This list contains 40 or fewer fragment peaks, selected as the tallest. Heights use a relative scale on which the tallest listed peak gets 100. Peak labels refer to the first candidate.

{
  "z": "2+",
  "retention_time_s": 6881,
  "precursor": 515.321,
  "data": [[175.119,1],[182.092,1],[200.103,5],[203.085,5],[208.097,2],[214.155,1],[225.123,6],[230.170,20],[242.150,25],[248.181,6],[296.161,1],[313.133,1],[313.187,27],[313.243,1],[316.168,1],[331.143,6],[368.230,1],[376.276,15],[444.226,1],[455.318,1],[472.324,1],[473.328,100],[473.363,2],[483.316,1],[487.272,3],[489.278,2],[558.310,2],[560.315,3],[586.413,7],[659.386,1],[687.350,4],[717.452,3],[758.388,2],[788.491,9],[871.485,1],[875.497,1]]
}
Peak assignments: y2 (473.328) | b3 (313.187) | b2 (242.150) | whole tag (230.170) | y1 (376.276) | y5 (788.491) | y3 (586.413) | b2-NH3 (225.123) | internal QAM (331.143) | internal AM (203.085) | internal QA (200.103) | y4 (717.452) | internal AMI (316.168) | b4 (444.226) | y2-H2O (455.318) | a2 (214.155) | b3-NH3 (296.161)
Best candidate: IQAMIPK(tmt)
ID confidence: firm
Alternative assignments: none
Modifications: a TMT 6/10/11-plex tag on K7
Theoretical neutral mass: 1028.6255 Da
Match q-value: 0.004
Organism: Homo sapiens

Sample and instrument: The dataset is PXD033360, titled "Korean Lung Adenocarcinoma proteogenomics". The biological material was derived from Homo sapiens. Conditions of this sample: material: lung tissue; clinical group: never-smoker lung adenocarcinoma without EGFR or ALK alteration; extract: tryptic peptides, high-pH reversed-phase fraction, global proteome; fraction: 1. enzyme=trypsin. For these measurements the instrument was Q Exactive and fragmentation was done by HCD.